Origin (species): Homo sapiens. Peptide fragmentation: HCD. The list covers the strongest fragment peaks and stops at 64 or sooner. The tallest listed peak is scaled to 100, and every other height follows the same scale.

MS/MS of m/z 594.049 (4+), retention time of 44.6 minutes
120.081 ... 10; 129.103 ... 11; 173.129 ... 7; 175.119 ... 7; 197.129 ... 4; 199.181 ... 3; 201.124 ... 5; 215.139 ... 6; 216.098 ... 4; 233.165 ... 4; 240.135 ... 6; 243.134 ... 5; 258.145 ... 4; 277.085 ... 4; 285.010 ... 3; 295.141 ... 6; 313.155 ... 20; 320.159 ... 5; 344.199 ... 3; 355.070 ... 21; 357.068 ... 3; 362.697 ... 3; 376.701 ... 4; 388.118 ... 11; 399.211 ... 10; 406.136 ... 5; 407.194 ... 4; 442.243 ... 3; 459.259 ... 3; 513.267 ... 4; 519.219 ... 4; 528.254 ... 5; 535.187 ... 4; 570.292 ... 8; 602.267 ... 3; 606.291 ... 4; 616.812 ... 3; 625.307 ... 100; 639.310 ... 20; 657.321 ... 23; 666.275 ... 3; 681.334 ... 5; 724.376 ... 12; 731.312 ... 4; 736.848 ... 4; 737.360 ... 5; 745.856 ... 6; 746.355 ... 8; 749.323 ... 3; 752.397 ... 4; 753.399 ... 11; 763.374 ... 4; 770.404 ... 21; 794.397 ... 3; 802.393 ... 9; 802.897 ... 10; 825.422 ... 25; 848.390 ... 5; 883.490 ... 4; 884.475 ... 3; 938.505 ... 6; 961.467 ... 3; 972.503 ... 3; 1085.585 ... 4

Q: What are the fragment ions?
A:
175.119	y1 +R
399.211	y3 +SH
528.254	y4 +E
625.307	y5 +P
313.155	y5^2
724.376	y6 +V
362.697	y6^2
825.422	y7 +T
938.505	y8 +L
1085.585	y9 +F
616.812	y10^2 +M[+15.9949]
681.334	y11^2 +E
745.856	y12^2 +E
802.393	y13^2 +L
258.145	b2 +KE
570.292	b5 +PSQ
657.321	b6 +S
770.404	b7 +L
883.490	b8 +L
442.243	b8^2
736.848	y12-H2O^2
240.135	b2-H2O
639.310	b6-H2O
320.159	b6-H2O^2
752.397	b7-H2O
376.701	b7-H2O^2
173.129	internal SL-CO
197.129	internal VP
201.124	internal SL
215.139	internal LT
216.098	internal SQ
243.134	internal LE
277.085	internal EM[+15.9949]
513.267	internal PSQSL
120.081	imm(F)
746.355	y12^2+i
802.897	y13^2+i

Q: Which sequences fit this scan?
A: KEPSQSLLEEM[+15.9949]FLTVPESHR
Certainty: very high, 99%

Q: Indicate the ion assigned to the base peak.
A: m/z 625.307 is assigned as y5, that is, the last 5 residues (PESHR), charge 1+.

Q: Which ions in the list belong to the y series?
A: y1, y3, y4, y5, y6, y7, y8, y9, y10, y11, y12 and y13.

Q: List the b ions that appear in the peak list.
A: b2, b5, b6, b7 and b8.